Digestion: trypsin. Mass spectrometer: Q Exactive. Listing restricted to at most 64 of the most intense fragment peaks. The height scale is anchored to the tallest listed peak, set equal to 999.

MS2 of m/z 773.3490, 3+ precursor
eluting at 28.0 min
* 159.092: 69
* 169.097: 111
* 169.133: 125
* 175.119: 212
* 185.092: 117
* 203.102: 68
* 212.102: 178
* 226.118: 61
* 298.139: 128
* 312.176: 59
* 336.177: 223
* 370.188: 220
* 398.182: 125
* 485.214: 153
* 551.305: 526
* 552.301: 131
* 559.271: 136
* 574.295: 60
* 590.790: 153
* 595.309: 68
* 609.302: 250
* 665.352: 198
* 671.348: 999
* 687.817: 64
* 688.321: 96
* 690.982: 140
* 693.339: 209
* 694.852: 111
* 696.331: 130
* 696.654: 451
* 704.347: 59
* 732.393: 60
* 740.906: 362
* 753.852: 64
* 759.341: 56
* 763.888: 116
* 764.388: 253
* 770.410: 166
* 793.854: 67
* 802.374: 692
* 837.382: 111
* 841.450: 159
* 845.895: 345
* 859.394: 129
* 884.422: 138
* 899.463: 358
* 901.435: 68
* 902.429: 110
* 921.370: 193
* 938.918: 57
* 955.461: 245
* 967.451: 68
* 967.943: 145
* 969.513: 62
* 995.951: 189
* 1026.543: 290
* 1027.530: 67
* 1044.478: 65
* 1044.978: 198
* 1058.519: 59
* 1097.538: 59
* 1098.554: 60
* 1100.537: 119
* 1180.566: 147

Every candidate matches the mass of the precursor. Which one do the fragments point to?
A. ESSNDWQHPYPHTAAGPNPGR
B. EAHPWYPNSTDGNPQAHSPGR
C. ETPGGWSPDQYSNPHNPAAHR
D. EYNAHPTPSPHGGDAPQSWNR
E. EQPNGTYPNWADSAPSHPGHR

The peptide is ETPGGWSPDQYSNPHNPAAHR (C). Per candidate, the matched b and y ions number 1 for A, 1 for B, 14 for C, 1 for D and 2 for E.

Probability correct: 99%
Peak identities:
m/z 802.374: y_14(2+)
m/z 551.305: y_5
m/z 696.654: y_19(3+)
m/z 899.463: y_8
m/z 845.895: y_15(2+)
m/z 175.119: y_1
m/z 665.352: y_6
m/z 995.951: y_18(2+)
m/z 212.102: int. PGG
m/z 485.214: int. PGGWS
m/z 696.331: y_12(2+)
m/z 398.182: int. PGGW
m/z 1100.537: y_10
m/z 837.382: y_15-17(2+)
m/z 688.321: y_12-17(2+) 13C
m/z 159.092: immonium W
m/z 203.102: a_2
m/z 967.451: y_17(2+)
m/z 793.854: y_14-17(2+)
m/z 1044.478: y_19(2+)
m/z 687.817: y_12-17(2+)
m/z 753.852: y_13(2+)
m/z 312.176: y_2
m/z 938.918: y_16(2+)